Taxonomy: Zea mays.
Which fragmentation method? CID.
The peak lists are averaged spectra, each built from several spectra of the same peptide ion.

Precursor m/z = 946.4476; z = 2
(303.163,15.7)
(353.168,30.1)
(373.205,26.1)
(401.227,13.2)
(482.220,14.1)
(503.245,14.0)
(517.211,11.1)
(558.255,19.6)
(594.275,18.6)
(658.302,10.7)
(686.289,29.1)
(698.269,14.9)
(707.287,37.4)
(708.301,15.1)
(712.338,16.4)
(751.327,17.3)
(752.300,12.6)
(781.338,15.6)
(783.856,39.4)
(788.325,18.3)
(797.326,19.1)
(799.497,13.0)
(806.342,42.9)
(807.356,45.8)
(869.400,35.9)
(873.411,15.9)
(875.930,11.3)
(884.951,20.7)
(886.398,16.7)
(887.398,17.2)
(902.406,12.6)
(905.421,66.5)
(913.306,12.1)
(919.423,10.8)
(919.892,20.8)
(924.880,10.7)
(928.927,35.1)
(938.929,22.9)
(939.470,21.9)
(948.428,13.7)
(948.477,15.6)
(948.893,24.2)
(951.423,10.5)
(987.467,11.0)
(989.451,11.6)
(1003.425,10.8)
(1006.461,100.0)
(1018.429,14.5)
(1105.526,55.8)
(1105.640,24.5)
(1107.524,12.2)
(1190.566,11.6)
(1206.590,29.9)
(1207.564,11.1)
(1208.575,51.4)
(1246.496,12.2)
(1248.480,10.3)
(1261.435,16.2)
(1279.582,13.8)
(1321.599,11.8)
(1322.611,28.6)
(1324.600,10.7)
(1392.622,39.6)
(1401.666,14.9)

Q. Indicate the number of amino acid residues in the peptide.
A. It contains 18 residues.

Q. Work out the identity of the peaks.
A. 707.287 (y_7), 806.342 (y_8 +V), 905.421 (y_9 +V), 1006.461 (y_10 +T), 1105.526 (y_11 +V), 1206.590 (y_12 +T), 1321.599 (y_13 +D), 1392.622 (y_14 +A), 686.289 (b_6), 886.398 (b_8 +TV), 987.467 (b_9 +T), 1401.666 (b_13), 788.325 (y_8-H2O), 887.398 (y_9-H2O), 989.451 (y_10-NH3), 873.411 (y_17-NH3 2+), 353.168 (b_3-H2O), 482.220 (b_4-H2O), 658.302 (a_6), 401.227 (internal TVTV), 708.301 (y_7 M+1)

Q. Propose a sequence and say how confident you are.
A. EQLEADTVTVVDTSGDGR
Chance of being right: 99%